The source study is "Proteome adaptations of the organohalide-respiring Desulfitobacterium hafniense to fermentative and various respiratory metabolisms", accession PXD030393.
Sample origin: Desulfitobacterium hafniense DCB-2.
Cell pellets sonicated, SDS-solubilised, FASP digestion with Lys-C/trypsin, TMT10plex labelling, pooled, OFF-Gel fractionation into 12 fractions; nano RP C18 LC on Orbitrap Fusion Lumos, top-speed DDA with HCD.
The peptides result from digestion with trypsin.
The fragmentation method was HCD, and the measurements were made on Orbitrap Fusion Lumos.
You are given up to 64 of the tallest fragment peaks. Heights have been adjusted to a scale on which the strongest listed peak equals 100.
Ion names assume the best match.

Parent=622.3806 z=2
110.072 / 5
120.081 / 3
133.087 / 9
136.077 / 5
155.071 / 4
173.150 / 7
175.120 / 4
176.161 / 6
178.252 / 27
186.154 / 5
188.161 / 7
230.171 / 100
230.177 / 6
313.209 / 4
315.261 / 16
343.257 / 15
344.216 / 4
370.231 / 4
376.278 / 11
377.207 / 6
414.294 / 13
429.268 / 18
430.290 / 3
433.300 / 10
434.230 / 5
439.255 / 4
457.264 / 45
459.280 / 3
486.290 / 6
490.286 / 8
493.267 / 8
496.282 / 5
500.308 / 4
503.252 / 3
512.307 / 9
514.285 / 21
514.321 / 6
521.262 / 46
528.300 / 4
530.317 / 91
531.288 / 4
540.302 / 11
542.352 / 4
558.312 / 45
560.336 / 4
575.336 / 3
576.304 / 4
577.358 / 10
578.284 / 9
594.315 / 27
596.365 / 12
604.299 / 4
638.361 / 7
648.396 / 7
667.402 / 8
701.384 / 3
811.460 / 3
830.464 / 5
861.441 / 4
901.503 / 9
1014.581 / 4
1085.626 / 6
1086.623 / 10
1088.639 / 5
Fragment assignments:
m/z 136.077: Y immonium
m/z 230.171: cleaved tag
m/z 315.261: a1
m/z 343.257: b1
m/z 376.278: y1
m/z 414.294: b2
m/z 433.300: y2
m/z 577.358: b3
m/z 596.365: y3
m/z 648.396: b4
m/z 667.402: y4
m/z 811.460: b5
m/z 830.464: y5
m/z 901.503: y6
Match: [+229.1629]-IAYAYGK[+229.1629]
Estimated confidence: 0.99
PTMs: a TMT 6/10/11-plex tag on the N-terminus and a TMT 6/10/11-plex tag on K7
Theoretical neutral mass: 1242.7378 Da
Matched intensity: 29%
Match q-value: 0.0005
Protein: Carbamoyltransferase (Dhaf_3636, B8FQW6)
Position in protein: 549-555
Order not fixed by the main ion series: none